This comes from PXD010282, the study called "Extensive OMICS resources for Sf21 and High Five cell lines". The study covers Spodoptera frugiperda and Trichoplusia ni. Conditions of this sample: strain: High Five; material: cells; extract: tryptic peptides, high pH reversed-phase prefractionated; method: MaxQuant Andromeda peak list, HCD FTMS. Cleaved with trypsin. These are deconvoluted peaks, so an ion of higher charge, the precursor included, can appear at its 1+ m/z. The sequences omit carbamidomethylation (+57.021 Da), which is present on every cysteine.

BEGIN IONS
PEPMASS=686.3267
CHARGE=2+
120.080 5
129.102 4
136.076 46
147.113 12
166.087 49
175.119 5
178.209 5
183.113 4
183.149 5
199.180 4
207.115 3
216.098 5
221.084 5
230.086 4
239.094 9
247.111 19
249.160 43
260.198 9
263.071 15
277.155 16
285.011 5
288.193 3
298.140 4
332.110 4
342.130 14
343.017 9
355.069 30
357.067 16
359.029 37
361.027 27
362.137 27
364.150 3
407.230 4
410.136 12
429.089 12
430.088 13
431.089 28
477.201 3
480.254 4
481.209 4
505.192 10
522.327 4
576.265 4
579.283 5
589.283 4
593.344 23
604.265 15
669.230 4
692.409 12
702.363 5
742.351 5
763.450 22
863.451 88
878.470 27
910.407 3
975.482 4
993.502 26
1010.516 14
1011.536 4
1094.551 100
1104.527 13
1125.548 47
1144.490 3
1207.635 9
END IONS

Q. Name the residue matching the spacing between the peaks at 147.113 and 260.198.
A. Between the peaks lies a gap of 113.085, matching leucine or isoleucine (L/I), for which the residue mass is 113.084.

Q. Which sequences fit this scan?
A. VM(ox)DFPEDYVLK [confident]

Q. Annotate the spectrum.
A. immonium F (120.08), y1-H2O (129.10), immonium Y (136.08), y1 (147.11), b2-CH4SO (183.11), b2 (247.11), y2 (260.20), b3-CH4SO (298.14), int PED (342.13), b3 (362.14), int M(ox)DF (410.14), int PEDY (505.19), y4 (522.33), int PEDYV (604.27), y7 (863.45), y8-NH3 (993.50), y8 (1010.52), y9 (1125.55)